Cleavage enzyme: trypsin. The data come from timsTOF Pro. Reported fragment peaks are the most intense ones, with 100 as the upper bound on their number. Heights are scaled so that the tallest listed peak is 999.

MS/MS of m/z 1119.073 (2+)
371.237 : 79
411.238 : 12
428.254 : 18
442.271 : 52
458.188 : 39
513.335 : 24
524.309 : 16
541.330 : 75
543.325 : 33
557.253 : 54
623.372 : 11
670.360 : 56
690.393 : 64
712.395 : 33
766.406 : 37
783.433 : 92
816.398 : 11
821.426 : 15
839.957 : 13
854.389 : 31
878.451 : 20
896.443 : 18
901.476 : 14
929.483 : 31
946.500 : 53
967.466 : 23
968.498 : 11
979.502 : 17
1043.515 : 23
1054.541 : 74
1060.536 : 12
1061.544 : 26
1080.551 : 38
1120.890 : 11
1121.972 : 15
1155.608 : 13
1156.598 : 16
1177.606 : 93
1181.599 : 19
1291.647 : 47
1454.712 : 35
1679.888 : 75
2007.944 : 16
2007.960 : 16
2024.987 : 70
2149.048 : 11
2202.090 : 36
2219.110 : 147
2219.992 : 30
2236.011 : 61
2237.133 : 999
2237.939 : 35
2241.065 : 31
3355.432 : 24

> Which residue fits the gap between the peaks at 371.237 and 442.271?
Taking the difference yields 71.034, in agreement with alanine (A), residue mass 71.037.

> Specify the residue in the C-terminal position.
Arginine, R.

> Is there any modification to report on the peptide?
None to report.

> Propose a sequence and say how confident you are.
  VITNIGNAYNPTTGMFTAPVR - 99%

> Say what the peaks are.
371.237 y3, 428.254 b4, 442.271 y4, 524.309 b5-NH3, 541.330 b5, 543.325 y5, 690.393 y6, 712.395 b7, 766.406 b8-NH3, 783.433 b8, 821.426 y7, 878.451 y8, 896.443 y17-H2O^2, 929.483 b9-NH3, 946.500 b9, 979.502 y9, 1043.515 b10-NH3, 1060.536 b10, 1080.551 y10, 1177.606 y11, 1291.647 y12, 1454.712 y13, 2007.960 y19-NH3, 2024.987 y19, 2237.133 p

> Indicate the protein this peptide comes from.
Complement C1q-like protein 2 (LOC106585649, A0A1S3PIR5, Salmo salar), residues 139 to 159; it is shared, with other genes numbering 1.

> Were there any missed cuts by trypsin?
No missed cleavages.

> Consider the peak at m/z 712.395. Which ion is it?
That peak, m/z 712.395, is b7: the first 7 residues (VITNIGN), charge 1+.

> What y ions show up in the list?
y3, y4, y5, y6, y7, y8, y9, y10, y11, y12, y13 and y19.